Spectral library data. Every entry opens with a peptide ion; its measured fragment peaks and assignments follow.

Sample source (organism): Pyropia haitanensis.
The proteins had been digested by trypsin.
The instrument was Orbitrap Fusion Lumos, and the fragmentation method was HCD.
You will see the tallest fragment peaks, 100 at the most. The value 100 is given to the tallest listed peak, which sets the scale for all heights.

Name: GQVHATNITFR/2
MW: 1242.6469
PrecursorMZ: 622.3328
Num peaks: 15
137.02 15
175.12 30 y1
178.22 100
186.09 45 b2
200.14 18
366.14 23
422.22 29 b4
480.26 59 y8^2
493.26 22 b5
751.40 63 y6
779.34 52
822.46 96 y7
878.41 33
959.52 62 y8
1058.60 27 y9
Estimated confidence: almost certain, 99%

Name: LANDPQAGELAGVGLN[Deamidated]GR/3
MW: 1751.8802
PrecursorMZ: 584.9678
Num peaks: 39
142.68 4
149.09 5
157.13 7 a2
175.12 9 y1
178.24 30
185.13 13 b2
187.07 9 internal GE
226.12 10
227.31 5
230.08 6
232.14 63 y2
274.19 12
286.14 6
294.18 6
330.14 6 y3-NH3
347.17 31 y3
371.19 6
414.20 12 b4
448.71 6
460.25 16 y4
483.21 14
517.28 99 y5
550.29 8
557.28 9
563.27 7
567.29 13
576.77 8
616.35 16 y6
639.32 15 b6
673.37 100 y7
710.36 16 b7
711.34 8
744.40 53 y8
767.35 14
879.39 17 b9-NH3
896.42 71 b9
991.47 8
1009.50 17 b10
1137.56 21 b12
Estimated confidence: almost certain, 99%